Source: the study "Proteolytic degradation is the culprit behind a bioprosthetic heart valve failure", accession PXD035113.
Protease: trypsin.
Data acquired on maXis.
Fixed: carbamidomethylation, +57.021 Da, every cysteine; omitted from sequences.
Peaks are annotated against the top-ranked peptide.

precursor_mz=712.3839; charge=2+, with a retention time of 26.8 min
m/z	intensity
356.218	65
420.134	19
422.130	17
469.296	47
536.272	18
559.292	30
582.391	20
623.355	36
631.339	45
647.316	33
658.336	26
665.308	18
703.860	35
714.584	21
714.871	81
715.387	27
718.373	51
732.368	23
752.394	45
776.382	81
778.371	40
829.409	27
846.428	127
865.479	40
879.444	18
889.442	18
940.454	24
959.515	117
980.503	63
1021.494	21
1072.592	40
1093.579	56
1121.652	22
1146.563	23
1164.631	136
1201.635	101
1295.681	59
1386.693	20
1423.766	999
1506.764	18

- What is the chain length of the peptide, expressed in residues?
  Peptide length = 12 residues.

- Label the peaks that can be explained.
  prec at 1423.766 | y10 at 1164.631 | y8 at 980.503 | y11 at 1295.681 | y9 at 1093.579 | y6 at 752.394 | y7 at 865.479 | y5 at 623.355 | prec-NH3++ at 703.860 | b5 at 559.292

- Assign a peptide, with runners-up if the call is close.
  KMALDIEIATYR
Conf.: very strong, 99%

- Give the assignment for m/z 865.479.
  mz=865.479; ion=y7; description=the last 7 residues (IEIATYR), charge 1+

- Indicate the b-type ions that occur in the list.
  b5.

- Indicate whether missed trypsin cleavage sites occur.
  The count is 1, after K1.

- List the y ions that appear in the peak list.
  y5, y6, y7, y8, y9, y10 and y11.